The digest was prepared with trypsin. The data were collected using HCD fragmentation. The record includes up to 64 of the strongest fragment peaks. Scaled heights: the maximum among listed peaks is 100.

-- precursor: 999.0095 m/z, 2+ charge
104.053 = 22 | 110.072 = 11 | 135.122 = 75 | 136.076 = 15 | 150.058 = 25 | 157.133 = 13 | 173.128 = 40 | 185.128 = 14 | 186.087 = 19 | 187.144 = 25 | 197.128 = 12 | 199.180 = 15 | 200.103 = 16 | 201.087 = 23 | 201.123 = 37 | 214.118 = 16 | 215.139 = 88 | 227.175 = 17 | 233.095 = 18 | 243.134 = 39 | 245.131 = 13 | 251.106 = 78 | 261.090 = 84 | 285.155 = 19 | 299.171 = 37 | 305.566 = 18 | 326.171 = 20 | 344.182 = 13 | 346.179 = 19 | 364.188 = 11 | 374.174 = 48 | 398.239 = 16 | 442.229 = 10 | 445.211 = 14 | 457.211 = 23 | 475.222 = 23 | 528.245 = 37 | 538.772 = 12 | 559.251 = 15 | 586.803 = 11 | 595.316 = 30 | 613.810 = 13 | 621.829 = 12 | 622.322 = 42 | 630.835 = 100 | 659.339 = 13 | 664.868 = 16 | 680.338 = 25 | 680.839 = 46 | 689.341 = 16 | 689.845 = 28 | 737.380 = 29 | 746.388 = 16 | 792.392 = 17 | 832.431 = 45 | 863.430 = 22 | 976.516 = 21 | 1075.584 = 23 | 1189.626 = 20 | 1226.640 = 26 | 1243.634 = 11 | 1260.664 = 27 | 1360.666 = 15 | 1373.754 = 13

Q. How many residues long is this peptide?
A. Length: 18 residues.

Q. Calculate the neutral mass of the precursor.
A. A neutral mass of 1996.004 Da follows from (m/z − 1.00728) × 2.

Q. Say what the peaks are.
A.
150.06  y1
251.11  y2
364.19  y3
185.13  b2
863.43  b8
976.52  b9
1075.58  b10
1189.63  b11
595.32  b11++
1260.66  b12
630.84  b12++
1373.75  b13
233.10  y2-H2O
346.18  y3-H2O
475.22  y4-H2O
586.80  b11-NH3++
1243.63  b12-NH3
621.83  b12-H2O++
622.32  b12-NH3++
157.13  a2
285.16  internal-VNA
299.17  internal-NAI
326.17  internal-ELT-H2O
344.18  internal-ELT
374.17  internal-IME
398.24  internal-IVNA
442.23  internal-NDIV
445.21  internal-AIME
104.05  immonium M

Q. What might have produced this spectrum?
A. {"ALK(+6)NNSNDIVNAIMELTM": 0.99}